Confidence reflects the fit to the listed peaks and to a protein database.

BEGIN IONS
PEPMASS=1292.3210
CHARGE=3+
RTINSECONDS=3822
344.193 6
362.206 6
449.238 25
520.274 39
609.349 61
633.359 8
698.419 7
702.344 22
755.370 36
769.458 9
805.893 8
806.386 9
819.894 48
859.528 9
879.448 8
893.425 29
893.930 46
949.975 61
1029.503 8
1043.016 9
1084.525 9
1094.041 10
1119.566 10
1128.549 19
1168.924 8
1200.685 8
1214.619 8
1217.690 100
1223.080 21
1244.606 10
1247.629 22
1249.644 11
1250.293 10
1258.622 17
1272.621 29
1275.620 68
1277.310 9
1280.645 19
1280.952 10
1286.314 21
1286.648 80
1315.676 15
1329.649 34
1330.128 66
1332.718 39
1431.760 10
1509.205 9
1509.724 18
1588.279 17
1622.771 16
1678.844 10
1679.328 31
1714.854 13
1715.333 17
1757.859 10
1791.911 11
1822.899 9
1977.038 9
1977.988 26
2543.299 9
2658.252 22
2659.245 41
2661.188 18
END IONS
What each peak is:
* 362.206 = y3
* 449.238 = y4
* 520.274 = y5
* 633.359 = y6
* 859.528 = y8
* 1217.690 = y11
* 609.349 = y11 2+
* 1332.718 = y12
* 702.344 = b6
* 1128.549 = b10
* 1275.620 = b11
* 1509.724 = b13
* 755.370 = b13 2+
* 819.894 = b14 2+
* 893.425 = b15 2+
* 949.975 = b16 2+
* 1043.016 = b17 2+
* 2658.252 = b22
* 344.193 = y3-H2O
* 1315.676 = y12-NH3
* 1084.525 = b18-H2O 2+
* 1247.629 = a11
* 1286.314 = precursor-H2O 3+
* 1286.648 = precursor-NH3 3+
* 893.930 = b15 2+ 13C
* 2659.245 = b22 13C
Suggested sequence: ELESSRPVETFPHEFLWTEEVN[Deamidated]SRDLLIASQSK (98%)
Molecular formula: C172H264N44O58 | Theoretical neutral mass: 3873.9061 Da | Error: +9.0 ppm | Bonds covered: 15 of 32 | Source protein: PH domain-containing protein DDB_G0275795 (DDB_G0275795, Q1ZXL0) | Position in protein: 570-602 | Order not fixed by the main ion series: E1-R6, P7-T10, P12-H13, T18-V21, S23-D25, Q31-K33

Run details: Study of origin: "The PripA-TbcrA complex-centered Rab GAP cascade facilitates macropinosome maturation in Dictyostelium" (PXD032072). This sample is of Dictyostelium discoideum origin. The protease used was trypsin. Acquired on Q Exactive with HCD.